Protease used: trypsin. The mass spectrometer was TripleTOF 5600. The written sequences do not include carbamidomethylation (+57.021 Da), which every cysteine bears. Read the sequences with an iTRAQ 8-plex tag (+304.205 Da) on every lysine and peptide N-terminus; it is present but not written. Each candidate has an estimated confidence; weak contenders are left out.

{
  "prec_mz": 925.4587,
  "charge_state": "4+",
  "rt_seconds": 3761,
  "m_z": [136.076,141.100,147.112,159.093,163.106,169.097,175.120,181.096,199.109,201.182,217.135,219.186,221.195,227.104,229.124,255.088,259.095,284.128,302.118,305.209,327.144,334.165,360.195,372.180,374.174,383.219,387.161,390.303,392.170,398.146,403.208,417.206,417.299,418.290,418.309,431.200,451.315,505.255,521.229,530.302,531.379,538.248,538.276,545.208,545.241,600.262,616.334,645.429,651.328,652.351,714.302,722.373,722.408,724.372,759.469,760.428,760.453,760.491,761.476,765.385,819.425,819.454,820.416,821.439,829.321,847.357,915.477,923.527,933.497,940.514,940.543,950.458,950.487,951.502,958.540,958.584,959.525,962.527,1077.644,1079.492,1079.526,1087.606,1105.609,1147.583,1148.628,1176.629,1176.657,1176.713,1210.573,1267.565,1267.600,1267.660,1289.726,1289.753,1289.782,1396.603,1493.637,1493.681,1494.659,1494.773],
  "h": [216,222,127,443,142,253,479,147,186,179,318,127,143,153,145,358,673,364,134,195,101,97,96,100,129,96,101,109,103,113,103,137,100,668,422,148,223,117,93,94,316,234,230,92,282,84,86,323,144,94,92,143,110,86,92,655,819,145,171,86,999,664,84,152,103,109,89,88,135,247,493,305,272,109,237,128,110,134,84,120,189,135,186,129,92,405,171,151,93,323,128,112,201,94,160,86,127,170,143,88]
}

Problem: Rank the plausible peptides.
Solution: LINDPTFALPFWNWDAPEGMEMPAIFTDR (0.99)

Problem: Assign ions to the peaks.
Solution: y1 175.120, y6 722.373, y7 819.425, y8 950.487, y9 1079.526, y10 1210.573, y11 1267.565, y12 1396.603, y13 1493.681, b1 418.290, b2 531.379, b3 645.429, b4 760.453, b6 958.540, b7 1105.609, b8 1176.657, b9 1289.753, y3-NH3 374.174, y4-NH3 521.229, b6-H2O 940.543, b7-H2O 1087.606, a1 390.303, immonium W 159.093

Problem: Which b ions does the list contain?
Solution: b1, b2, b3, b4, b6, b7, b8 and b9.

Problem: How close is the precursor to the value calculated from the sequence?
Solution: Theoretical m/z 925.4546; mass error +4.5 ppm.

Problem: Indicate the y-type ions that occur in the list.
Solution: y1, y6, y7, y8, y9, y10, y11, y12 and y13.